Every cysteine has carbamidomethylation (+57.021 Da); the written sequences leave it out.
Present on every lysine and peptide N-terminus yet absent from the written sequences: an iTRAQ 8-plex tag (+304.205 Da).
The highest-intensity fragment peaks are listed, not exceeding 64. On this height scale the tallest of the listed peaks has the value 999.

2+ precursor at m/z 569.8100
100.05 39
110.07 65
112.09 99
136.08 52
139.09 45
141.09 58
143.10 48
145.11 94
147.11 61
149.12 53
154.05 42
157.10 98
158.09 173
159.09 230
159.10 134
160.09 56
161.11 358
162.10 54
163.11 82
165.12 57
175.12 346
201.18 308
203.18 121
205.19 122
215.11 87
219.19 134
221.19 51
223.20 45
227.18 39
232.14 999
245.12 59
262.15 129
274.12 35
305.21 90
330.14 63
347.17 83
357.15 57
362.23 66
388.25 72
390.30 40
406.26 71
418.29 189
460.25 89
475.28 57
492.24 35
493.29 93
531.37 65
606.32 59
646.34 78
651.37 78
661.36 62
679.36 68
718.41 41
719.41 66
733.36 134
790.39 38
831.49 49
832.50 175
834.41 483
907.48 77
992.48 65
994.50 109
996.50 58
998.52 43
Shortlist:
  TSWLDGR - 99%
Mods: only the fixed ones
Formula: C43[13C]7H79N14[15N]O15
Theoretical neutral mass: 1137.6085 Da
Mass error: -2.7 ppm
Bond coverage: 6 of 6
Organism: Phaeodactylum tricornutum
Precursor neutral mass: 1137.605 Da
Peak annotations: immonium R-NH3 (112.09) | y_1-NH3 (158.09) | immonium W (159.09) | y_1 (175.12) | y_2-NH3 (215.11) | y_2 (232.14) | whole tag (305.21) | y_3-NH3 (330.14) | y_3 (347.17) | b_1 (406.26) | y_4 (460.25) | b_2-H2O (475.28) | b_2 (493.29) | y_5 (646.34) | a_3 (651.37) | b_3-H2O (661.36) | b_3 (679.36) | y_6 (733.36) | b_5 (907.48)

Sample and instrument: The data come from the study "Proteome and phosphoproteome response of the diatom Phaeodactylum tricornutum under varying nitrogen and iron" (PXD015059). The biological source of the sample is Phaeodactylum tricornutum. Recorded for this sample: material: cells. Cleavage enzyme: trypsin. Acquisition was done on LTQ Orbitrap Velos.